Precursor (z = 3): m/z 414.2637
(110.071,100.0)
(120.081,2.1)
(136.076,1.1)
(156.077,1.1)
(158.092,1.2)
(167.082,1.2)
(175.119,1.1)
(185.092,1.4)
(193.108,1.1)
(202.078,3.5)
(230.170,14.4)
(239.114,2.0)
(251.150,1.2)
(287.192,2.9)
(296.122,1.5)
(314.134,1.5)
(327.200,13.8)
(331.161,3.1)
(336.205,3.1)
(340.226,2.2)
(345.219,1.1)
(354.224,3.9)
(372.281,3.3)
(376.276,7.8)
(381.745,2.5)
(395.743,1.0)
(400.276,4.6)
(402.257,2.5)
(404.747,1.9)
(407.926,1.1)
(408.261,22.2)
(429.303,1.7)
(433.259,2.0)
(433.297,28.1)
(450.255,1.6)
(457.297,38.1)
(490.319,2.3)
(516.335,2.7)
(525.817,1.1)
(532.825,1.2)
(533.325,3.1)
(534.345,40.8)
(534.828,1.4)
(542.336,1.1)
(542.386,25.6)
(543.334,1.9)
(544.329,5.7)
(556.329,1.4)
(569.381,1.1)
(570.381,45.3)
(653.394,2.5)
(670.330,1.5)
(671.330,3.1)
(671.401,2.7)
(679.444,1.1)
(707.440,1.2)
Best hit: (+229.16)-GIGLHTGK(+229.16) (0.99)
Modified residues: a TMT 6/10/11-plex tag on the N-terminus and a TMT 6/10/11-plex tag on K8
Molecular formula: C50[13C]8H99N13[15N]2O14
Calculated mass: 1239.7705 Da
Mass error: -1.0 ppm
Bond coverage: 7 of 7
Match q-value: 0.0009
Observed mass: 1239.769 Da
Order not shown by the fragments: none
Annotated peaks: y1 = 376.276, y2 = 433.297, y3 = 534.345, y4 = 671.401, y4++ = 336.205, b1 = 287.192, b2 = 400.276, b3 = 457.297, b4 = 570.381, b5 = 707.440, b5++ = 354.224, b6++ = 404.747, b7++ = 433.259, y3-H2O = 516.335, y4-H2O = 653.394, y4-H2O++ = 327.200, b5-H2O++ = 345.219, b6-H2O++ = 395.743, a2 = 372.281, a3 = 429.303, a4 = 542.386, a5 = 679.444, parent-H2O+++ = 408.261, int(HT) = 239.114, int(LH) = 251.150, imm H = 110.071, intact tag = 230.170

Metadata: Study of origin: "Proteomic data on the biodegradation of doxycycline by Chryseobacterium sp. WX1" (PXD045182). Sample from Chryseobacterium sp. P567. Recorded for this sample: strain: WX1; material: cells; time: 24 h; medium: doxycycline degradation medium. For digestion, trypsin was used. Peptides were fragmented with HCD and the spectra were recorded on Orbitrap Exploris 480.